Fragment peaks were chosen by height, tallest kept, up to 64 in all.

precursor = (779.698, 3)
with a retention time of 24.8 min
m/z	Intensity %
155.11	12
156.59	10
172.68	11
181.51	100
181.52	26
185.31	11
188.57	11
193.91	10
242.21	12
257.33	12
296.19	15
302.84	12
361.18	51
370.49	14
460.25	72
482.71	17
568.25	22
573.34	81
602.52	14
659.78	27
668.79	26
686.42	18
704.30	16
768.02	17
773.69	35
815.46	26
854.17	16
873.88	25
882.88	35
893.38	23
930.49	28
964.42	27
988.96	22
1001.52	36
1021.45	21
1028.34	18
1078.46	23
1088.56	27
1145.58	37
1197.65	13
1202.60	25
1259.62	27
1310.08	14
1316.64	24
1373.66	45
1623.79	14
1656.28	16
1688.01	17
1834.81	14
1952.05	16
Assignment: GRYGGGSGGSGAGGGGGSADEIIVADR
Reliability: 0.99
Molecular formula: C93H149N33O38 | Theoretical neutral mass: 2336.0741 Da | Intensity explained: 66% | Cleavages seen: 14 of 26 | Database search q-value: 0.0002 | Protein match: Kinesin motor domain-containing protein (CHLRE_19g750197v5, A0A2K3CNE1) | Location: 1051-1077 | Stretches of unproven order: G1-G11, A25-R27
Peaks accounted for: y3 at 361.18, y4 at 460.25, y5 at 573.34, y6 at 686.42, y7 at 815.46, y8 at 930.49, y9 at 1001.52, y10 at 1088.56, y11 at 1145.58, y12 at 1202.60, y13 at 1259.62, y14 at 1316.64, y15 at 1373.66, b11 at 893.38, b12 at 964.42, b12(2+) at 482.71, b13 at 1021.45, b14 at 1078.46, b15(2+) at 568.25, b18(2+) at 668.79, b19(2+) at 704.30, b22(2+) at 882.88, b24(2+) at 988.96, b18-H2O(2+) at 659.78, b22-H2O(2+) at 873.88, precursor-H2O(3+) at 773.69

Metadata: Sample source (organism): Chlamydomonas reinhardtii. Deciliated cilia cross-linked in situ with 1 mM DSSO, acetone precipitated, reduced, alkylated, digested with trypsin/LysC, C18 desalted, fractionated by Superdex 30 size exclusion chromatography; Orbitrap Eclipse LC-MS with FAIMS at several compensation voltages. Sample details: strain: CC-4422 (dhc1b-3, mt+); genotype: dhc1b-3 temperature-sensitive dynein-2 heavy chain mutant; material: cilia; treatment: 34 °C for 10 hours, in situ DSSO cross-linking; medium: Tris-acetate-phosphate (TAP); extract: DSSO cross-linked peptides, size exclusion chromatography fraction; fraction: SEC C4. Protein cleavage by trypsin. Recorded on Orbitrap Eclipse.